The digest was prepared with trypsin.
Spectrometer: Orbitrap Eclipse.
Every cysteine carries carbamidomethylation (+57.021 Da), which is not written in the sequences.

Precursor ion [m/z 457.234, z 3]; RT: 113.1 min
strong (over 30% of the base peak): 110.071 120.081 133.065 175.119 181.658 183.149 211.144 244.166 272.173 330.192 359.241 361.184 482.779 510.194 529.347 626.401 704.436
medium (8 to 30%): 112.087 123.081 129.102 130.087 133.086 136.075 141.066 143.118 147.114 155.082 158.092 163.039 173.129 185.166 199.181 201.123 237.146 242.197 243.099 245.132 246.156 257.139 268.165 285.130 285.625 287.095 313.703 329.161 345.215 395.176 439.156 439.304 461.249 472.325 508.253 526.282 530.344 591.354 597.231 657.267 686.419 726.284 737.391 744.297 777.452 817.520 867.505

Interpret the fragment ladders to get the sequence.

The 3+ precursor ion, m/z 457.234, has neutral mass 1368.680 Da.

In the y series, reading runs from the C-terminus and begins at water plus a proton (19.018):
y1 175.119: +156.101 = R
y2 246.156: +71.037 = A
y3 359.241: +113.085 = L/I
y4 472.325: +113.084 = L/I
y5 529.347: +57.022 = G
y6 626.401: +97.054 = P
Delta (MH+ - last y): 743.29 = an unresolved gap

b ions read from the N-terminal end; the starting point is a proton (1.007):
b 439.156: +438.149 = an unresolved gap
b 510.194: +71.038 = A
b 657.267: +147.073 = F
b 744.297: +87.030 = S

Result: [438.149]AFSPGLLAR, incomplete where a mass is shown. Read L as L or I.

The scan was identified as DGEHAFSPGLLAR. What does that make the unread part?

438.149: DGEH, 438.150 by calculation
The peptide's calculated mass is 1368.679 Da.

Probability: 99%
Assignments: {"Imm-H": 110.071, "Imm-R-NH3": 112.087, "Imm-F": 120.081, "y1-NH3+": 158.092, "y1+": 175.119, "y2+": 246.156, "internal-PGL": 268.165, "y6++": 313.703, "y3+": 359.241, "b4+": 439.156, "y4+": 472.325, "b5+": 510.194, "y10-NH3++": 526.282, "y5+": 529.347, "y6+": 626.401, "b6+": 657.267, "b7-H2O+": 726.284, "b7+": 744.297}